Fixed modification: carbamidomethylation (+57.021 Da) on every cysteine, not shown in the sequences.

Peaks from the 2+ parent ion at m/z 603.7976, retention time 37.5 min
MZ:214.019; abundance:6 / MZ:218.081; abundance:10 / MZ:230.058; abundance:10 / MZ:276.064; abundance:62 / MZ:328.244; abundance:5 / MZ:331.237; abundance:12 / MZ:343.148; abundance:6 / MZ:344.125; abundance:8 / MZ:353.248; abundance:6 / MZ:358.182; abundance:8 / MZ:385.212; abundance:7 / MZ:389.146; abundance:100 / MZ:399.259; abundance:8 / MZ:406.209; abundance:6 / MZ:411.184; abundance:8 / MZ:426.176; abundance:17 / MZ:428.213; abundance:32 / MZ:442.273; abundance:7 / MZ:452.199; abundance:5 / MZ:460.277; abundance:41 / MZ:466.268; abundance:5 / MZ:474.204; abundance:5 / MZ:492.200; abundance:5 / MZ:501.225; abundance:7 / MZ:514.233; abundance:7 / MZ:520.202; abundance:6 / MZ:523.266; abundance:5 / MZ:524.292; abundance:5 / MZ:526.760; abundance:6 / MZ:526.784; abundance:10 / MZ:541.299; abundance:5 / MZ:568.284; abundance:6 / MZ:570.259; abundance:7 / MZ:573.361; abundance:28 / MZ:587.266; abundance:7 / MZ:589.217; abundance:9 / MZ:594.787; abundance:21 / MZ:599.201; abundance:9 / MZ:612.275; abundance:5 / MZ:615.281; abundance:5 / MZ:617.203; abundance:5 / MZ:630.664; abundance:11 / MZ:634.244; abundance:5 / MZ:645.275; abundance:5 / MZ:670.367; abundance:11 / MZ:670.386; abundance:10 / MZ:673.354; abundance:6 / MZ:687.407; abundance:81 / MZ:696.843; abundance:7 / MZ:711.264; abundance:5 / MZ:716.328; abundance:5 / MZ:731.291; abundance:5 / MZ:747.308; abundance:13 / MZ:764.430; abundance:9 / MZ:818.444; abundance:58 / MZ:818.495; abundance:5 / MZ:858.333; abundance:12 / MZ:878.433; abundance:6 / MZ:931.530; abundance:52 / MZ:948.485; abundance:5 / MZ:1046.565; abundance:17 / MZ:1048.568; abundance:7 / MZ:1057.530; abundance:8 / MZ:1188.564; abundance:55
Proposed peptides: {"CDLMNLEAIK": "firm"}
Mods: only the fixed ones; Formula: C50H87N13O17S2; Error: +1.8 ppm; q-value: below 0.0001; Protein match: D-xylose 1-dehydrogenase (xylB, B8H1Z0); Precursor neutral mass: 1205.581 Da; Residues whose order the peaks leave open: A8-K10
Matched peaks: b2+ 276.064, y3+ 331.237, b3+ 389.146, internal-NLEA 428.213, y4-H2O+ 442.273, y4+ 460.277, y8++ 466.268, internal-DLMN 474.204, y5+ 573.361, parent-H2O++ 594.787, b5-NH3+ 617.203, b5+ 634.244, y6-NH3+ 670.386, y6+ 687.407, b6+ 747.308, y7+ 818.444, b7-H2O+ 858.333, y8+ 931.530, y9+ 1046.565

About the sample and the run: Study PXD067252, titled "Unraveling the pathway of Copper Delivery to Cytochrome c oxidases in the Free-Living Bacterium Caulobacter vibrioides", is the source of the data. The sample was sourced from Caulobacter vibrioides NA1000. The sample: strain: NA1000; material: whole cells. The peptides result from digestion with trypsin. Data were collected on timsTOF Pro.